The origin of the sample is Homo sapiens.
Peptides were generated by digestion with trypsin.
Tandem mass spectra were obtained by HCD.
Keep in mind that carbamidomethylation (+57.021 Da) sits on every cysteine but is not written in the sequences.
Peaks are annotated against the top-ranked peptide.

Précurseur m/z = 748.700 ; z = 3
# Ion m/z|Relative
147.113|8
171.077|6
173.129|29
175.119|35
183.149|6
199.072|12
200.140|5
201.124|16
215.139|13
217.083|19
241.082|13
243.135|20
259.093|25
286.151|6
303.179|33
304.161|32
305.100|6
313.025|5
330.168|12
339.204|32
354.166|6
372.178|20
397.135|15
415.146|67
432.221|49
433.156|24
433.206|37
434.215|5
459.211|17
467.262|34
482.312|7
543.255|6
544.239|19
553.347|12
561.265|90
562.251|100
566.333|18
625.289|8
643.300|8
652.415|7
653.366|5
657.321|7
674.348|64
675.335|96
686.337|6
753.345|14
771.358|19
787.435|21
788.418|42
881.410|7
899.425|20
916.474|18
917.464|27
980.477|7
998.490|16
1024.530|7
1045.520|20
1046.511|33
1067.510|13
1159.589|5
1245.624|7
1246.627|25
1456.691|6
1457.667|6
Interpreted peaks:
y1 +R	175.119
y2 +Q(+0.98)	304.161
y3 +E	433.206
y4 +E	562.251
y5 +L	675.335
y6 +I	788.418
y7 +E	917.464
y8 +E	1046.511
y9 +I	1159.589
y10 +S	1246.627
b2 +ES	217.083
b4 +DT	433.156
b6 +PL	643.300
b7 +Q	771.358
b8 +Q	899.425
b9 +V	998.490
b13	1456.691
y2-H2O	286.151
y4-H2O	544.239
y5-H2O	657.321
b2-H2O	199.072
b4-H2O	415.146
b6-H2O	625.289
b7-H2O	753.345
b8-H2O	881.410
b9-H2O	980.477
b10-H2O	1067.510
int. SI-CO	173.129
int. SI	201.124
int. IE-CO	215.139
int. EE-H2O	241.082
int. IE	243.135
int. EE	259.093
int. SIE	330.168
int. PLQ	339.204
int. IEE-H2O	354.166
int. IEE	372.178
int. SIEE	459.211
int. PLQQ	467.262
int. PLQQV	566.333
int. PLQQVS	653.366
Peptide: ESDTPLQQVSIEEILEEQ(+0.98)R
Posterior probability: 99%
Mods: deamidation on Q18
Elemental formula: C94H154N24O39
Calculated mass: 2243.0805 Da
Explained intensity: 70%
Source protein: U6 snRNA-associated Sm-like protein LSm1 (LSM1, O15116)
Species: Homo sapiens